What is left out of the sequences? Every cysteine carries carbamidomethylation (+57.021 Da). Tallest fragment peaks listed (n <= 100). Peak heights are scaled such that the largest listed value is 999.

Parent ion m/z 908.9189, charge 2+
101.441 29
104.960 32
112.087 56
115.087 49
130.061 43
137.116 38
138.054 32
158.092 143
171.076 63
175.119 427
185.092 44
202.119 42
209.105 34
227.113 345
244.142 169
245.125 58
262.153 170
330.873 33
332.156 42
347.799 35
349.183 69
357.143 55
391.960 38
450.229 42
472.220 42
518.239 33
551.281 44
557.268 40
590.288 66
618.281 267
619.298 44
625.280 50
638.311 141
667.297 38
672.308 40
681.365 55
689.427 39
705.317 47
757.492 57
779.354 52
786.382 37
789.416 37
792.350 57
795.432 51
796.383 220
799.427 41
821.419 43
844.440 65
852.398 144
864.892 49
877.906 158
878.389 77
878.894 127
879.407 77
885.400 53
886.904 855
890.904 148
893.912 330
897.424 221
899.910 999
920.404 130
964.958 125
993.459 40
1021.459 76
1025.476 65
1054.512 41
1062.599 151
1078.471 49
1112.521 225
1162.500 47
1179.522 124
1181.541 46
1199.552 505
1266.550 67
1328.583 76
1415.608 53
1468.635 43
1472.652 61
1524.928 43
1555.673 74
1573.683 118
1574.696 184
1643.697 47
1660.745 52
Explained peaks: 175.119 (y1 +R), 262.153 (y2 +S), 349.183 (y3 +S), 450.229 (y4 +T), 551.281 (y5 +T), 638.311 (y6 +S), 796.383 (y8 +GT), 897.424 (y9 +T), 1025.476 (y10 +Q), 1112.521 (y11 +S), 1199.552 (y12 +S), 1328.583 (y13 +E), 1415.608 (y14 +S), 1472.652 (y15 +G), 1573.683 (y16 +T), 244.142 (b2 +SR), 618.281 (b6), 705.317 (b7 +S), 792.350 (b8 +S), 920.404 (b9 +Q), 1021.459 (b10 +T), 1078.471 (b11 +G), 1179.522 (b12 +T), 1266.550 (b13 +S), 1468.635 (b15 +TT), 1555.673 (b16 +S), 158.092 (y1-NH3), 245.125 (y2-NH3), 332.156 (y3-NH3), 779.354 (y8-NH3), 879.407 (y9-H2O), 1181.541 (y12-H2O), 227.113 (b2-NH3), 472.220 (b5-NH3), 1162.500 (b12-NH3), 625.280 (b13-NH3++), 590.288 (a6), 993.459 (a10), 899.910 (precursor-H2O++), 112.087 (immonium R-NH3), 1574.696 (y16 iso1)
Ranking: {"SRTGSESSQTGTSTTSSR": "very strong"}
PTMs: none; Elemental formula: C67H117N25O34; Cleavages seen: 16 of 17; Species: Homo sapiens

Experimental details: Origin (species): Homo sapiens. Sample conditions: material: breast tumour tissue (FFPE) spiked with super-SILAC mix. Peptides were produced with trypsin as the protease. Fragment ions were generated by HCD.